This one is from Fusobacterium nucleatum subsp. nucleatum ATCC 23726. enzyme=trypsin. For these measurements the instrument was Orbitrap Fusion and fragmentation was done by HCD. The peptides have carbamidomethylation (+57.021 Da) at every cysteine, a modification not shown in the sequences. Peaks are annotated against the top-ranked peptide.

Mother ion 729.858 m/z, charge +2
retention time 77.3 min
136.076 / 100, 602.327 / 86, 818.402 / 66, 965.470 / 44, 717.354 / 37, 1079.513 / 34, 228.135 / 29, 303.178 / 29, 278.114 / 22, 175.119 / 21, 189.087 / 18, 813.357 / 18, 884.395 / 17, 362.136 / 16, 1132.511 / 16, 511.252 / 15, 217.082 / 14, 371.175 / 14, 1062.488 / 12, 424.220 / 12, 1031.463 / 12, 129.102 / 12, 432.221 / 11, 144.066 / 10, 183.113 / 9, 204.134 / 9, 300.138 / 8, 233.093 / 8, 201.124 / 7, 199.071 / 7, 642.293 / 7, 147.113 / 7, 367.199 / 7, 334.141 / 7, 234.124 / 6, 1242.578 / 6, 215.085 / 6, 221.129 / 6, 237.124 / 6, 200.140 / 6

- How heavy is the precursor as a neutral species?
  With 1.00728 as the proton mass, (m/z − 1.00728) × 2 = 1457.701 Da.

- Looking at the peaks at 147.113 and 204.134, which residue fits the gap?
  The match is glycine (G): gap 57.021, residue mass 57.021.

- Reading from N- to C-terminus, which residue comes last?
  That is lysine (K).

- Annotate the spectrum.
  - y(1)-18, 129.102
- Y immonium, 136.076
- y(1), 147.113
- a(3), 200.140
- y(2), 204.134
- b(3), 228.135
- internal GYG, 278.114
- y(3), 367.199
- y(4), 424.220
- y(5), 511.252
- y(6), 642.293
- y(8), 813.357
- y(9), 884.395
- y(10), 1031.463
- y(11), 1132.511

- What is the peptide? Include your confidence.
  AGVVTFAGNMSGYGK 99%
Likely also present: DTYNFTDGLEQR (2+), giving y(1) 175.119, b(2) 217.082, y(2) 303.178, y(3) 432.221, y(5) 602.327, y(6) 717.354, y(7) 818.402, y(8) 965.470, y(9) 1079.513, y(10) 1242.578